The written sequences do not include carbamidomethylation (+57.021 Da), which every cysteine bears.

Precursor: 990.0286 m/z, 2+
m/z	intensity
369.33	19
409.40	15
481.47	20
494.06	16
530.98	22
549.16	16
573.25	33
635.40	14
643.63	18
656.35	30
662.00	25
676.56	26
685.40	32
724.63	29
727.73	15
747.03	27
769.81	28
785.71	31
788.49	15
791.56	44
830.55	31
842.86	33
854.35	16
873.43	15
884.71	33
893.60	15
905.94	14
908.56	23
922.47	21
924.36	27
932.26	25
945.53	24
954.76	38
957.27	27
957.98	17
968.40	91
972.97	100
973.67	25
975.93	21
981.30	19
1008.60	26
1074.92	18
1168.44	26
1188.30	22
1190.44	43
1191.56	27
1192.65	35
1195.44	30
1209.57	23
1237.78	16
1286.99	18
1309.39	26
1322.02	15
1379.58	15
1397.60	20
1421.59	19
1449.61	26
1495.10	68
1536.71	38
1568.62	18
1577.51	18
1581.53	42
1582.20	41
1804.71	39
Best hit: [+42.0106]-AGQVSPEQQQQLLQQVR - probable
Formula: C83H139N27O29
Monoisotopic mass: 1978.0232 Da
Error: +9.8 ppm
Explained intensity: 13%
Cleavages seen: 4 of 16
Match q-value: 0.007
Precursor neutral mass: 1978.043 Da
Order not fixed by the main ion series: A1-V4, P6-Q10, Q11-L12, L13-R17
What each peak is:
643.63 → y5
791.56 → y13(2+)
884.71 → y7
981.30 → parent-18(2+)
1495.10 → y12
1582.20 → y13

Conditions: Cleaved with trypsin. Precursor fragmentation: CID. Fragments were measured at unit resolution, so match them within 0.5 m/z.